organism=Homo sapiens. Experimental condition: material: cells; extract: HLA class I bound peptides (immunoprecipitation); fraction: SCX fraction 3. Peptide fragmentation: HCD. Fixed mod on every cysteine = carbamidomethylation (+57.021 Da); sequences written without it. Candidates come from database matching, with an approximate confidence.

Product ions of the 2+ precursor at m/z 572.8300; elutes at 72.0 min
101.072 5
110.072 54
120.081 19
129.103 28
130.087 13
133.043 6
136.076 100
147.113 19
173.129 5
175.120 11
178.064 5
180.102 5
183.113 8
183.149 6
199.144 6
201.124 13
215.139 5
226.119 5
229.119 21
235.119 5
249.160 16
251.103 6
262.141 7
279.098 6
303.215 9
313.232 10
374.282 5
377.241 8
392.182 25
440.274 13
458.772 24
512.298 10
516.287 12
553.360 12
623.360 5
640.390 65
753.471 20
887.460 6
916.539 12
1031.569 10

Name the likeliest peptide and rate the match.
* LDYISLHRK (99%)

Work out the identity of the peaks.
147.113 [y1]; 303.215 [y2]; 440.274 [y3]; 553.360 [y4]; 640.390 [y5]; 753.471 [y6]; 377.241 [y6(2+)]; 916.539 [y7]; 458.772 [y7(2+)]; 1031.569 [y8]; 516.287 [y8(2+)]; 229.119 [b2]; 392.182 [b3]; 129.103 [y1-18]; 130.087 [y1-17]; 623.360 [y5-17]; 201.124 [a2]; 251.103 [int DY-28]; 279.098 [int DY]; 110.072 [imm(H)]; 136.076 [imm(Y)]

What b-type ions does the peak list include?
b2 and b3.

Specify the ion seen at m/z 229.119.
The signal at m/z 229.119 is annotated b2: the first 2 residues (LD), charge 1+.

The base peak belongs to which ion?
m/z 136.076 is due to imm(Y), that is, the immonium ion of tyrosine.

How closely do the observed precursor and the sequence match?
That is an error of +4.7 ppm, since the calculated m/z is 572.8273.